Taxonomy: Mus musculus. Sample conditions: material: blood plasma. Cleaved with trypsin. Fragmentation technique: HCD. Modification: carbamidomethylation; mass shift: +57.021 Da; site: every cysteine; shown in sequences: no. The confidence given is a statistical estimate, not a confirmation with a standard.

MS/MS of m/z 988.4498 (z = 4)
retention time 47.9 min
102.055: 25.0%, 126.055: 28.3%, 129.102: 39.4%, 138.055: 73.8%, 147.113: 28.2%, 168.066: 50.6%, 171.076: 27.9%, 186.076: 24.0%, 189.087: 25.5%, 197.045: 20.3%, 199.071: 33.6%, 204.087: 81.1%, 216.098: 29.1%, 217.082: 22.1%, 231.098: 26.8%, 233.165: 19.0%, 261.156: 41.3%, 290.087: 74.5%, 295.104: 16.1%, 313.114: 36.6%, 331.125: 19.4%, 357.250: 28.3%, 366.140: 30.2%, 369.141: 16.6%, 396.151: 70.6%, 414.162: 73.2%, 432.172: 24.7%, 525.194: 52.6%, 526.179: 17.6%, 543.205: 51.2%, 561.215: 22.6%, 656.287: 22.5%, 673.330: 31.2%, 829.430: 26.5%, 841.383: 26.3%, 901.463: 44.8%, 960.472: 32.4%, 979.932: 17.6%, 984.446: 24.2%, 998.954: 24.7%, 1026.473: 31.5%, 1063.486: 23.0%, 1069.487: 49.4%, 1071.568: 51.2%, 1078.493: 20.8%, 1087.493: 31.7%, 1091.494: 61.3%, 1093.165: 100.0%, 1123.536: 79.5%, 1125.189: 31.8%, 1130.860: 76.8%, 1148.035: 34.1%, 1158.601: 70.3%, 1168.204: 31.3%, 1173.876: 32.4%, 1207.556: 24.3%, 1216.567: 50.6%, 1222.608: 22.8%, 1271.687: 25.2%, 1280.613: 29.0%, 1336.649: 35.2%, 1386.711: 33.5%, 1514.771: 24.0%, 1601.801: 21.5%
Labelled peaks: 147.113 [y(1) +K], 261.156 [y(2) +N], 673.330 [y(5) +PWE], 829.430 [y(6) +R], 960.472 [y(7) +M], 1123.536 [y(8) +Y], 1222.608 [y(9) +V], 1336.649 [y(10) +N], 841.383 [y(13)^2 +CNA], 998.954 [y(16)^2 +SLD], 1091.494 [y(18)^2 +GQ], 1148.035 [y(19)^2 +L], 1216.567 [y(20)^2 +H], 1280.613 [y(21)^2 +K], 1026.473 [y(25)^3], 1069.487 [y(26)^3 +E], 1093.165 [y(27)^3 +A], 1130.860 [y(28)^3 +L], 1173.876 [y(29)^3 +E], 1207.556 [y(30)^3 +T], 217.082 [b(2) +ES], 331.125 [b(3) +N], 432.172 [b(4) +T], 561.215 [b(5) +E], 129.102 [y(1)-H2O], 199.071 [b(2)-H2O], 313.114 [b(3)-H2O], 414.162 [b(4)-H2O], 543.205 [b(5)-H2O], 656.287 [b(6)-H2O], 102.055 [a(1)], 189.087 [a(2)], 216.098 [internal NT], 231.098 [internal TE]
Ranked matches:
1. ESNTELAEDCEIKHLGQSLDCNANVYMRPWENK (confidence 99%)
PTMs: only the fixed ones
Formula: C165H256N48O59S3
Matched intensity: 54%
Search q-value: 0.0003
From protein: Kininogen-1 (Kng1, O08677)
Residues: 330-362
Order taken from the database: E1-S2, D9-I12, G16-Q17, S18-D20, C21-A23, P29-E31
Likely co-fragmented peptide: IFNSGADLSGITEENAPLK, 2+, precursor 988.50. Ions: 357.250 [y(3)], 901.463 [y(8)], 1071.568 [y(10)], 1158.601 [y(11)], 1271.687 [y(12)], 1386.711 [y(13)], 1514.771 [y(15)], 1601.801 [y(16)]